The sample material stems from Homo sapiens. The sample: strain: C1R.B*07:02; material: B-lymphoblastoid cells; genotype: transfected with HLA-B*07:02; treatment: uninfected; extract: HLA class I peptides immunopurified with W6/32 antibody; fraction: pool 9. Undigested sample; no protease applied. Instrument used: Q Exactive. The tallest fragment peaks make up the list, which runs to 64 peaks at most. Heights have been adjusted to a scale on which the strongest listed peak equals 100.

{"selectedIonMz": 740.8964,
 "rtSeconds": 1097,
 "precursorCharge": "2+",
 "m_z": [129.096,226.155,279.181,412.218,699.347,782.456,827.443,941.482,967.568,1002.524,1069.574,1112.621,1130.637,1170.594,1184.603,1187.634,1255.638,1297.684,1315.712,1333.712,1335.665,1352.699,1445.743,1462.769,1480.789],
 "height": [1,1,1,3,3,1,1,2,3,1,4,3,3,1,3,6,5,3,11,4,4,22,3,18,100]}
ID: KPADKNKGKYGQF
How sure: almost certain, 99%
Theoretical neutral mass: 1479.7834 Da; Error: -3.5 ppm; Backbone bonds with an ion: 11 of 12; Protein's organism: Homo sapiens; Order taken from the database: G8-K9
Marked peaks:
226.155	b2
279.181	b3-H2O
412.218	b4
699.347	y6
782.456	b7
827.443	y7
941.482	y8
967.568	b9
1069.574	y9
1112.621	b10-H2O
1130.637	b10
1184.603	y10
1187.634	b11
1255.638	y11
1297.684	b12-H2O
1315.712	b12
1335.665	y12-NH3
1352.699	y12
1480.789	precursor